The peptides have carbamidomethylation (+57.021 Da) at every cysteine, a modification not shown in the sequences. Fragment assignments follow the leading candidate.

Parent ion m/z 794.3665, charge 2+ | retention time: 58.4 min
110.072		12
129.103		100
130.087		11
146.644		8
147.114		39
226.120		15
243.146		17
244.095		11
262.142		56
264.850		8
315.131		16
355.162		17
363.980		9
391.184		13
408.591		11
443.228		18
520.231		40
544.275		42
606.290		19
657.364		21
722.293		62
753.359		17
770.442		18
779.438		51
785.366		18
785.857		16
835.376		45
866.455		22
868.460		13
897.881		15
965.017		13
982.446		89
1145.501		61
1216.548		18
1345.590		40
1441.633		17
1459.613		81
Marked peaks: 147.114 [y1 +K]; 262.142 [y2 +D]; 391.184 [y3 +E]; 520.231 [y4 +E]; 722.293 [y6 +SD]; 835.376 [y7 +I]; 982.446 [y8 +F]; 1145.501 [y9 +Y]; 1216.548 [y10 +A]; 1345.590 [y11 +E]; 1459.613 [y12 +N]; 243.146 [b2 +KN]; 443.228 [b4 +EA]; 606.290 [b5 +Y]; 753.359 [b6 +F]; 866.455 [b7 +I]; 1441.633 [b12]; 129.103 [y1-H2O]; 130.087 [y1-NH3]; 226.120 [b2-NH3]; 355.162 [b3-NH3]; 785.366 [parent-H2O^2]; 785.857 [parent-NH3^2]; 244.095 [int NE]; 315.131 [int NEA]
Ranking: {"KNEAYFISDEEDK": "probable"}
PTMs: none
Formula: C69H102N16O27
Monoisotopic mass: 1586.7100 Da
Error: +5.3 ppm
Cleavages seen: 11 of 12
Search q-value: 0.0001
Source protein: UPF0763 protein HP_0664 (HP_0664, P64663)
Taxon: Helicobacter pylori
Order not fixed by the main ion series: S8-D9

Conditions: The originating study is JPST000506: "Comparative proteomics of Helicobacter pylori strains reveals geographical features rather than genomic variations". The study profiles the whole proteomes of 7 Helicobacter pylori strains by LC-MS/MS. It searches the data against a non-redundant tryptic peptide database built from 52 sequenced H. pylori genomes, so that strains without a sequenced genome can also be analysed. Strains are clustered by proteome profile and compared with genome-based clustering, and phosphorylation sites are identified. Bacterial cell lysates digested with trypsin, with phosphopeptide analysis; LC-MS/MS on Q Exactive and TripleTOF 5600 instruments. Sample details: organism: Helicobacter pylori. The peptides come from proteins digested with trypsin.